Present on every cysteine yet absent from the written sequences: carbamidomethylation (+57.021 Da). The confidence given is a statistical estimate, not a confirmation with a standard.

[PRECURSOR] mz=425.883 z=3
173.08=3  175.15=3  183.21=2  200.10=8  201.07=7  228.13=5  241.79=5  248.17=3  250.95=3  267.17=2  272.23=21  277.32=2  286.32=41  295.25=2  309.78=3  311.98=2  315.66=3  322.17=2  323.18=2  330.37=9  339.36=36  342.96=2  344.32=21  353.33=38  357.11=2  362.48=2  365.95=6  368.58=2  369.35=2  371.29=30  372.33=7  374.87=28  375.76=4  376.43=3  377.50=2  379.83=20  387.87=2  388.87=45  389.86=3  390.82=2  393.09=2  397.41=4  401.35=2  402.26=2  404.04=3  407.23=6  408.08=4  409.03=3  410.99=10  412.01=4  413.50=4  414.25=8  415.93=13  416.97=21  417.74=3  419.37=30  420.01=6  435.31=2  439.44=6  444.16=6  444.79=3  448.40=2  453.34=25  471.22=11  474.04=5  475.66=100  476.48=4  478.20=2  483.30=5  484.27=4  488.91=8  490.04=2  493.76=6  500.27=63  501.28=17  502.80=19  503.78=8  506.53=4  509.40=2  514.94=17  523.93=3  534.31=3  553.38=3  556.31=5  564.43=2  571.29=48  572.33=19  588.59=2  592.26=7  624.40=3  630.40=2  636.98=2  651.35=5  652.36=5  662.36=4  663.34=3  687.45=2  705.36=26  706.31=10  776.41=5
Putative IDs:
1) SCKDTLAEVPR (99%)
Modifications: only the fixed ones | Elemental formula: C52H90N16O19S | Bond coverage: 7 of 10 | Source protein: Uncharacterized protein (CGI_10010386, K1PNL1) | Species: Magallana gigas | Observed mass: 1274.627 Da | Stretches of unproven order: S1-C2, K3-T5
Annotated peaks: y4 = 500.27 | y5 = 571.29 | b7(2+) = 388.87 | y5(2+) = 286.32 | b6(2+) = 353.33 | y3 = 371.29 | b6 = 705.36 | b8(2+) = 453.34 | b6-H2O(2+) = 344.32 | y2 = 272.23 | b7-H2O(2+) = 379.83 | y5 13C = 572.33 | b9(2+) = 502.80 | y9(2+) = 514.94 | y4 13C = 501.28 | b6 13C = 706.31 | y3 13C = 372.33 | b5 = 592.26 | b7 = 776.41 | y1 = 175.15 | b2 = 248.17

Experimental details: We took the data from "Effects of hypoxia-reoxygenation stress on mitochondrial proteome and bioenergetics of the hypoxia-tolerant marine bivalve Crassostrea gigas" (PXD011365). Organism: Magallana gigas. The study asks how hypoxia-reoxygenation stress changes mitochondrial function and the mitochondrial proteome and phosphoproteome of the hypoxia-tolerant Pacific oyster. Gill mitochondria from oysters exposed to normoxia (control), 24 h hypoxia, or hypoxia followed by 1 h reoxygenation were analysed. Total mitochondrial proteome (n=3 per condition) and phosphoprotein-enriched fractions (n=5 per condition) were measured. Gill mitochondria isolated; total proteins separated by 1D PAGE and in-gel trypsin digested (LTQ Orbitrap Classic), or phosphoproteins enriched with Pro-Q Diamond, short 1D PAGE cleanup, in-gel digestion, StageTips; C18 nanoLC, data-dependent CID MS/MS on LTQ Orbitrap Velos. Conditions of this sample: material: gill mitochondria; extract: phosphoprotein-enriched mitochondrial proteins. Enzymatic digestion was performed using trypsin. MS2 resolution: low (0.5 m/z tolerance).